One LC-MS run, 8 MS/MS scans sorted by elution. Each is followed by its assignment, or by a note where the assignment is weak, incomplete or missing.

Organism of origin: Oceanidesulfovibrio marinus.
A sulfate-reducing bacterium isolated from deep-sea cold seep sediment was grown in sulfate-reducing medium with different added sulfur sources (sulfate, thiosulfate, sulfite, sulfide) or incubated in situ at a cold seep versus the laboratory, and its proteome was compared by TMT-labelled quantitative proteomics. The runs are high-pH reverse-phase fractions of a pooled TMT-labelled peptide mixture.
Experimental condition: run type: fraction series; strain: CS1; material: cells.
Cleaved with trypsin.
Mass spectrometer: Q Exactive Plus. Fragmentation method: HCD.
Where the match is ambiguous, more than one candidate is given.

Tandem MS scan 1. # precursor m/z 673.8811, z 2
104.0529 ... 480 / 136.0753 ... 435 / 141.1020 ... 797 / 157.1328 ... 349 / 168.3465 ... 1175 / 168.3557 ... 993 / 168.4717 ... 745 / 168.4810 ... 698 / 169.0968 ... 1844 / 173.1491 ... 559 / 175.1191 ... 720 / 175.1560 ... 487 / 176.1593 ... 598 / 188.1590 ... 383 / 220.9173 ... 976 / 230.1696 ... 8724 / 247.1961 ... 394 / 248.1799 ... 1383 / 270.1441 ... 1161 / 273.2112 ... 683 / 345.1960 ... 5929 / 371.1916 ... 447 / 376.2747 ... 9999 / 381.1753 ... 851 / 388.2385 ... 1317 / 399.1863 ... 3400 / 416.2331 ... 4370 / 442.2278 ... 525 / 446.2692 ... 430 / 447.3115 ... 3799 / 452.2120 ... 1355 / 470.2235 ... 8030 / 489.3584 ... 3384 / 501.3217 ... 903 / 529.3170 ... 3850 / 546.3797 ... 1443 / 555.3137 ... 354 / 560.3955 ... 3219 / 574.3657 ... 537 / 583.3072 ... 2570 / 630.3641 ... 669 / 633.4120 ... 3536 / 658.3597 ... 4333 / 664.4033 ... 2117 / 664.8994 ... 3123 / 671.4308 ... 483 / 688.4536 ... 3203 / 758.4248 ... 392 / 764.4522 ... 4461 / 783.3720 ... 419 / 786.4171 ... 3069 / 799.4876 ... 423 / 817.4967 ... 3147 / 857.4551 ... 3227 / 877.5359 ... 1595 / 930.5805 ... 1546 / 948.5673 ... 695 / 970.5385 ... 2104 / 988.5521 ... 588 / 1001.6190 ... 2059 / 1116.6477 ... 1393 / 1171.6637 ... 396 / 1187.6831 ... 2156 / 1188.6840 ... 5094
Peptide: none found
Precursor neutral mass: 1345.748 Da
Part of the spectrum fits: [TMT6plex]-DALEQALK[TMT6plex], 2+, precursor 673.41. Ions: 376.2747 [y1]; 416.2331 [b2]; 489.3584 [y2]; 529.3170 [b3]; 560.3955 [y3]; 658.3597 [b4]; 688.4536 [y4]; 786.4171 [b5]; 817.4967 [y5]; 857.4551 [b6]; 930.5805 [y6]; 970.5385 [b7]; 1001.6190 [y7]

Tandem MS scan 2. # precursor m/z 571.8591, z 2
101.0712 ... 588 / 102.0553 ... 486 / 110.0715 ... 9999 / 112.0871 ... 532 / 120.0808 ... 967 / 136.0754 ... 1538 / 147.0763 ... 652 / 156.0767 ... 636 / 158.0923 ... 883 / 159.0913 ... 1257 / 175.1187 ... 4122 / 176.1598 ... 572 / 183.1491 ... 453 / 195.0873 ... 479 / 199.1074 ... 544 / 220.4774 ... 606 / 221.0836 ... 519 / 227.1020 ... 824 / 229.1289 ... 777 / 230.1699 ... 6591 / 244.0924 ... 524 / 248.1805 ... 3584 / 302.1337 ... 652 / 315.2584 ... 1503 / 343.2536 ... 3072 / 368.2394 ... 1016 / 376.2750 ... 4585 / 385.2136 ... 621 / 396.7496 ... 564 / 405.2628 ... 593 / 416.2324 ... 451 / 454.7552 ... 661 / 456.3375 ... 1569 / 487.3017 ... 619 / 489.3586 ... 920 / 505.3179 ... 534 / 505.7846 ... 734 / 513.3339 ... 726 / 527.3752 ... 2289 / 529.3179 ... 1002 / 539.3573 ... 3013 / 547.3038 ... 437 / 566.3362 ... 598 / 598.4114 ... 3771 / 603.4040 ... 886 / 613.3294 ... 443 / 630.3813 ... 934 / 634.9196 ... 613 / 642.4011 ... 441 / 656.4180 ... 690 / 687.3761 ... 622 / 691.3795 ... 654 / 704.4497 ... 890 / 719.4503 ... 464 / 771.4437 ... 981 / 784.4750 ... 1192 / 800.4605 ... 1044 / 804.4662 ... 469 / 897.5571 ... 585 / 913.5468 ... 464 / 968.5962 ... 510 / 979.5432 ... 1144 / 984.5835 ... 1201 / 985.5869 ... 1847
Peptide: [TMT6plex]-LLAEQLAR
ID confidence: 85%
Chemical formula: C48[13C]4H92N13[15N]O14
Error: +1.3 ppm
Bond coverage: 7 of 7
Precursor neutral mass: 1141.704 Da
Stretches of unproven order: none
Annotation:
101.0712 ... 588 Q immonium / 102.0553 ... 486 E immonium / 110.0715 ... 9999 none / 112.0871 ... 532 R-NH3 immonium / 120.0808 ... 967 none / 136.0754 ... 1538 none / 147.0763 ... 652 none / 156.0767 ... 636 none / 158.0923 ... 883 y1-NH3 / 159.0913 ... 1257 none / 175.1187 ... 4122 y1 / 176.1598 ... 572 none / 183.1491 ... 453 none / 195.0873 ... 479 none / 199.1074 ... 544 none / 220.4774 ... 606 none / 221.0836 ... 519 none / 227.1020 ... 824 none / 229.1289 ... 777 y2-NH3 / 230.1699 ... 6591 cleaved tag / 244.0924 ... 524 none / 248.1805 ... 3584 none / 302.1337 ... 652 none / 315.2584 ... 1503 a1 / 343.2536 ... 3072 b1 / 368.2394 ... 1016 none / 376.2750 ... 4585 none / 385.2136 ... 621 none / 396.7496 ... 564 none / 405.2628 ... 593 none / 416.2324 ... 451 none / 454.7552 ... 661 none / 456.3375 ... 1569 b2 / 487.3017 ... 619 y4 / 489.3586 ... 920 none / 505.3179 ... 534 none / 505.7846 ... 734 none / 513.3339 ... 726 none / 527.3752 ... 2289 b3 / 529.3179 ... 1002 none / 539.3573 ... 3013 none / 547.3038 ... 437 none / 566.3362 ... 598 none / 598.4114 ... 3771 none / 603.4040 ... 886 none / 613.3294 ... 443 none / 630.3813 ... 934 none / 634.9196 ... 613 none / 642.4011 ... 441 none / 656.4180 ... 690 b4 / 687.3761 ... 622 y6 / 691.3795 ... 654 none / 704.4497 ... 890 none / 719.4503 ... 464 none / 771.4437 ... 981 none / 784.4750 ... 1192 b5 / 800.4605 ... 1044 y7 / 804.4662 ... 469 none / 897.5571 ... 585 b6 / 913.5468 ... 464 none / 968.5962 ... 510 b7 / 979.5432 ... 1144 none / 984.5835 ... 1201 none / 985.5869 ... 1847 none

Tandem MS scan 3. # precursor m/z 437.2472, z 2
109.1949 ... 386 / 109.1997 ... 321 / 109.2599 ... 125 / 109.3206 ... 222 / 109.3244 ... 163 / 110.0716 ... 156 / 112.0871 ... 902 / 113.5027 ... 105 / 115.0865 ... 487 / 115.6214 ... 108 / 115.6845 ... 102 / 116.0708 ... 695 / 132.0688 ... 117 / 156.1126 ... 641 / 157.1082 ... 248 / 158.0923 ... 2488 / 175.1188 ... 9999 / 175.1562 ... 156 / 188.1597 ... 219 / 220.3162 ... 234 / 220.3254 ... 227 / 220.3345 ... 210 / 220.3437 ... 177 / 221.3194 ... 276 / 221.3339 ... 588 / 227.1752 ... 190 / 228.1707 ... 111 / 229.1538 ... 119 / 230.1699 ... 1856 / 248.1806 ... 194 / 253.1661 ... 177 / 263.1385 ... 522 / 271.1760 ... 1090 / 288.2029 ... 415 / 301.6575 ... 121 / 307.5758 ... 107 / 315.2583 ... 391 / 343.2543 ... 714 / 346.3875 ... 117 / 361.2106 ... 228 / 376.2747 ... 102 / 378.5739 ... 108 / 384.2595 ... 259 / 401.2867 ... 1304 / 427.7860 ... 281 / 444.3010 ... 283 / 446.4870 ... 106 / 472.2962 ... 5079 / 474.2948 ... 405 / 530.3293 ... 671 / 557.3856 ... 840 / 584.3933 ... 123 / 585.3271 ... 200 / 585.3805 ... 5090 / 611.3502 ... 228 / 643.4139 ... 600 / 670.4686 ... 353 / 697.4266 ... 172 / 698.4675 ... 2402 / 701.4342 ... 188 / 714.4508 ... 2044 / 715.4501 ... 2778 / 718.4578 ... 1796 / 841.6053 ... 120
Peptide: [Acetyl]-MGLEIIR
ID confidence: 90%
Chemical formula: C38H68N10O11S
Error: +1.0 ppm
Bond coverage: 5 of 6
From protein: DNA 3'-5' helicase II (DQK91_21445, A0A6P1ZBW9)
Precursor neutral mass: 872.480 Da
Stretches of unproven order: M1-G2
Annotation:
109.1949 ... 386 none / 109.1997 ... 321 none / 109.2599 ... 125 none / 109.3206 ... 222 none / 109.3244 ... 163 none / 110.0716 ... 156 none / 112.0871 ... 902 R-NH3 immonium / 113.5027 ... 105 none / 115.0865 ... 487 none / 115.6214 ... 108 none / 115.6845 ... 102 none / 116.0708 ... 695 none / 132.0688 ... 117 none / 156.1126 ... 641 none / 157.1082 ... 248 y1-H2O / 158.0923 ... 2488 y1-NH3 / 175.1188 ... 9999 y1 / 175.1562 ... 156 none / 188.1597 ... 219 none / 220.3162 ... 234 none / 220.3254 ... 227 none / 220.3345 ... 210 none / 220.3437 ... 177 none / 221.3194 ... 276 none / 221.3339 ... 588 none / 227.1752 ... 190 none / 228.1707 ... 111 none / 229.1538 ... 119 none / 230.1699 ... 1856 none / 248.1806 ... 194 none / 253.1661 ... 177 none / 263.1385 ... 522 none / 271.1760 ... 1090 y2-NH3 / 288.2029 ... 415 y2 / 301.6575 ... 121 none / 307.5758 ... 107 none / 315.2583 ... 391 none / 343.2543 ... 714 none / 346.3875 ... 117 none / 361.2106 ... 228 none / 376.2747 ... 102 none / 378.5739 ... 108 none / 384.2595 ... 259 y3-NH3 / 401.2867 ... 1304 y3 / 427.7860 ... 281 none / 444.3010 ... 283 none / 446.4870 ... 106 none / 472.2962 ... 5079 none / 474.2948 ... 405 none / 530.3293 ... 671 y4 / 557.3856 ... 840 none / 584.3933 ... 123 none / 585.3271 ... 200 none / 585.3805 ... 5090 none / 611.3502 ... 228 none / 643.4139 ... 600 y5 / 670.4686 ... 353 none / 697.4266 ... 172 none / 698.4675 ... 2402 none / 701.4342 ... 188 none / 714.4508 ... 2044 none / 715.4501 ... 2778 none / 718.4578 ... 1796 none / 841.6053 ... 120 none

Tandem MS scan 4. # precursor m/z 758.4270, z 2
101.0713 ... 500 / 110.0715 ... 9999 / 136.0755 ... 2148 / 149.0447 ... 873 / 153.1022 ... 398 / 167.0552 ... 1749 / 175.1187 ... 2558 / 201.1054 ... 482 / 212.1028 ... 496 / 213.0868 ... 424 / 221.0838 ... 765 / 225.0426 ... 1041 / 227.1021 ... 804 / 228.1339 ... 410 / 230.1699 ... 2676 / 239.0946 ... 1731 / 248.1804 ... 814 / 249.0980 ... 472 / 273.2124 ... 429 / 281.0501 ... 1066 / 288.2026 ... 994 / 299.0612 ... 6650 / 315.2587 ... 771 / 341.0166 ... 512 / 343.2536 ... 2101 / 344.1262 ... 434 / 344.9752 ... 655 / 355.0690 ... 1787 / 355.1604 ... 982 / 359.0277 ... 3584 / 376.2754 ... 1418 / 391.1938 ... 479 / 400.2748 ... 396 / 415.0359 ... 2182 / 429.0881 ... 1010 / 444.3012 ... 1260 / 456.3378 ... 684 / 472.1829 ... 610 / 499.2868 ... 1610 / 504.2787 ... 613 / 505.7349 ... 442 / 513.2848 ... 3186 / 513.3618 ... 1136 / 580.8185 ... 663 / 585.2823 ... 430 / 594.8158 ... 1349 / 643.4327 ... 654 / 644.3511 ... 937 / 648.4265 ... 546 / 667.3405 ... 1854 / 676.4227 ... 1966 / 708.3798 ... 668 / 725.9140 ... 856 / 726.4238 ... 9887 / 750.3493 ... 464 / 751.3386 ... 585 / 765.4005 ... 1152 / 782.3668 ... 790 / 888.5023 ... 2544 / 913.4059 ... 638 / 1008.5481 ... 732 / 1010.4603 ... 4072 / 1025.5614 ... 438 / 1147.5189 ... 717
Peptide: unidentified
Precursor neutral mass: 1514.839 Da

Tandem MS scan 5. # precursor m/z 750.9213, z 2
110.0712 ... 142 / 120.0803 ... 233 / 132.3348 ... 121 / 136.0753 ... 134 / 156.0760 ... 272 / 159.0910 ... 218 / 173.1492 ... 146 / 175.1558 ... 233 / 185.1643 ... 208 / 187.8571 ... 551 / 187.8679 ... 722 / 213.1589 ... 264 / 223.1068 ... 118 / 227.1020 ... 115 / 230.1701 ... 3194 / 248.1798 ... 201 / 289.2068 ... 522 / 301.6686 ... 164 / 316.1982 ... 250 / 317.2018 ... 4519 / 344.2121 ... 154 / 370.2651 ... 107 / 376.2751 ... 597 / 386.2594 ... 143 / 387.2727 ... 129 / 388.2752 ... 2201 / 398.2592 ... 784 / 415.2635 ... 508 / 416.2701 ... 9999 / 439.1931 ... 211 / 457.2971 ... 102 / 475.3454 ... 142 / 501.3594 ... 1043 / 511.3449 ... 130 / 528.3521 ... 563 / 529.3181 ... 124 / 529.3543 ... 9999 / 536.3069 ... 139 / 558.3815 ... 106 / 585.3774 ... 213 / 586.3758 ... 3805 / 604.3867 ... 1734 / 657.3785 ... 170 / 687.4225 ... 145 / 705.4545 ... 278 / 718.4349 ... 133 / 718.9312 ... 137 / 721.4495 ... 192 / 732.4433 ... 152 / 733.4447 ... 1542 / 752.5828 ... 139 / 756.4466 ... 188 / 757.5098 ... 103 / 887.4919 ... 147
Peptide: [TMT6plex]-NLMTYLC[Carbamidomethyl]K[TMT6plex]
ID confidence: 30%
Precursor neutral mass: 1499.828 Da
Annotation:
110.0712 ... 142 none / 120.0803 ... 233 none / 132.3348 ... 121 none / 136.0753 ... 134 Y immonium / 156.0760 ... 272 none / 159.0910 ... 218 none / 173.1492 ... 146 none / 175.1558 ... 233 none / 185.1643 ... 208 none / 187.8571 ... 551 none / 187.8679 ... 722 none / 213.1589 ... 264 none / 223.1068 ... 118 none / 227.1020 ... 115 none / 230.1701 ... 3194 cleaved tag / 248.1798 ... 201 none / 289.2068 ... 522 none / 301.6686 ... 164 none / 316.1982 ... 250 none / 317.2018 ... 4519 none / 344.2121 ... 154 b1 / 370.2651 ... 107 none / 376.2751 ... 597 y1 / 386.2594 ... 143 none / 387.2727 ... 129 none / 388.2752 ... 2201 none / 398.2592 ... 784 none / 415.2635 ... 508 none / 416.2701 ... 9999 none / 439.1931 ... 211 none / 457.2971 ... 102 b2 / 475.3454 ... 142 none / 501.3594 ... 1043 none / 511.3449 ... 130 none / 528.3521 ... 563 none / 529.3181 ... 124 none / 529.3543 ... 9999 none / 536.3069 ... 139 y2 / 558.3815 ... 106 none / 585.3774 ... 213 none / 586.3758 ... 3805 none / 604.3867 ... 1734 none / 657.3785 ... 170 none / 687.4225 ... 145 none / 705.4545 ... 278 none / 718.4349 ... 133 none / 718.9312 ... 137 none / 721.4495 ... 192 none / 732.4433 ... 152 none / 733.4447 ... 1542 none / 752.5828 ... 139 none / 756.4466 ... 188 none / 757.5098 ... 103 none / 887.4919 ... 147 none

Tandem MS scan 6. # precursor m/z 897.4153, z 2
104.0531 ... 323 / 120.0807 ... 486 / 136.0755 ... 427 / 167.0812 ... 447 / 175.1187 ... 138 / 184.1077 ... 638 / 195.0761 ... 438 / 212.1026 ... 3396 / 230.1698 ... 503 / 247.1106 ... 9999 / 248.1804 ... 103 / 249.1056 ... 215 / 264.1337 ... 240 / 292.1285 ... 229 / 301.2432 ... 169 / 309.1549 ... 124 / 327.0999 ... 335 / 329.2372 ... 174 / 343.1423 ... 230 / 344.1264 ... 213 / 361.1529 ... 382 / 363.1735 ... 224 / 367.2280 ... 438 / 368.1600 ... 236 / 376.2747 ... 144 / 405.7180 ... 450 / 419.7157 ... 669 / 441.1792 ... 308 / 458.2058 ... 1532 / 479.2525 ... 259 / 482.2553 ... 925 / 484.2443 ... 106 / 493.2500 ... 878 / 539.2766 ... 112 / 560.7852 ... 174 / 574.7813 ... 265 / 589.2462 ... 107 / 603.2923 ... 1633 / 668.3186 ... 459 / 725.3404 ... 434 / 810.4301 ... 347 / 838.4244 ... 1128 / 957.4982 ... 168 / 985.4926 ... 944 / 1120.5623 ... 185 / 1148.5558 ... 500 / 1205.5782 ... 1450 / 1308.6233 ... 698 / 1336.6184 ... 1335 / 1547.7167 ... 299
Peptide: unknown
Precursor neutral mass: 1792.816 Da

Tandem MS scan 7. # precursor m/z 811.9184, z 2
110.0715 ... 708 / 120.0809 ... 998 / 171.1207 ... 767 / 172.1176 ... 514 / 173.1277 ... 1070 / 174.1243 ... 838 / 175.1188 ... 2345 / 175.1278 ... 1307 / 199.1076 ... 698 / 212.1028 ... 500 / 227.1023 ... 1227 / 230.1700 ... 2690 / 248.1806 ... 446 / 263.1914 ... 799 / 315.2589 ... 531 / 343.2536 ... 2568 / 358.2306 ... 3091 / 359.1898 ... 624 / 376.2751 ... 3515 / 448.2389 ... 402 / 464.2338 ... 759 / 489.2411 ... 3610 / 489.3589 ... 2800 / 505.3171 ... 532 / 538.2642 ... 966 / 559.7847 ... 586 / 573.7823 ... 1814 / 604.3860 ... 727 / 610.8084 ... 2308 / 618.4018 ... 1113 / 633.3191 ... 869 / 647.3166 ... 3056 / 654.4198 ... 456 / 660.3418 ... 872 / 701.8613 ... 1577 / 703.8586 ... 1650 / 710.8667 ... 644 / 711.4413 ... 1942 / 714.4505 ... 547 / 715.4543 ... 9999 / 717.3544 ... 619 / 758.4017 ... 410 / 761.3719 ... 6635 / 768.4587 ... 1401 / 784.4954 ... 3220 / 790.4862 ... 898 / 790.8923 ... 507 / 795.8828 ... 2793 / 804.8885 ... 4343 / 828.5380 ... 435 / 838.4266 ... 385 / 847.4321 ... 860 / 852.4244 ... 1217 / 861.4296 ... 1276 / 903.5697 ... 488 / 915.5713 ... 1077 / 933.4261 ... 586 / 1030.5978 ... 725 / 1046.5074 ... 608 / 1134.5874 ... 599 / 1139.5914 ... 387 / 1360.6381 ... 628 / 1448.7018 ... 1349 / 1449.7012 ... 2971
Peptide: no peptide assigned
Precursor neutral mass: 1621.822 Da
Part of the spectrum fits: [TMT6plex]-SERDETQAFLDSLPELK[TMT6plex], 3+, precursor 812.77. Ions: 376.2751 [y1]; 489.3589 [y2]; 618.4018 [y3]; 715.4543 [y4]; 828.5380 [y5]; 915.5713 [y6]; 1030.5978 [y7]

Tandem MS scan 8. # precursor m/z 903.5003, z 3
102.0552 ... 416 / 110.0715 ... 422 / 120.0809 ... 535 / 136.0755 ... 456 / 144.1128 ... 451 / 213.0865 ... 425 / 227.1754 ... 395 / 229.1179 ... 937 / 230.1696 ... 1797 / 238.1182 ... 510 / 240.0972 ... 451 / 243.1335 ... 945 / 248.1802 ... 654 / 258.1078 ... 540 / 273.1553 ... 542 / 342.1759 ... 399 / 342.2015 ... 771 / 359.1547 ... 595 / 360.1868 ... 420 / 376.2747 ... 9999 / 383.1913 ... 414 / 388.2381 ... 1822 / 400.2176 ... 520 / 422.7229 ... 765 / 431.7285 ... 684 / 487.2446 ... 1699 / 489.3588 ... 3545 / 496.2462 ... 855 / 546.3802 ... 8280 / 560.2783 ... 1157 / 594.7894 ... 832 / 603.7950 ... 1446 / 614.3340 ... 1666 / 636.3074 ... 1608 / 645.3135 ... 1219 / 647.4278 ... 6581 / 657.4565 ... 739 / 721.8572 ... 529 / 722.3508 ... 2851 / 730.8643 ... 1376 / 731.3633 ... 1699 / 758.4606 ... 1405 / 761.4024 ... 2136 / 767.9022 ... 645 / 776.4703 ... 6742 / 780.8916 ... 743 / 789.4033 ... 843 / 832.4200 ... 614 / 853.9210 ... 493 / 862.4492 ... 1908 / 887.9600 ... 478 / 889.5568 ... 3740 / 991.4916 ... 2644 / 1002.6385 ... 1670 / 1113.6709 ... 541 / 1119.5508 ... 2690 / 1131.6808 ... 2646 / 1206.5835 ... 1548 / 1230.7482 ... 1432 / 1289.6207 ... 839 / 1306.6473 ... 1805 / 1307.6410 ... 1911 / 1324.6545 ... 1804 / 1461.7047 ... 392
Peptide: no confident match
Precursor neutral mass: 2707.479 Da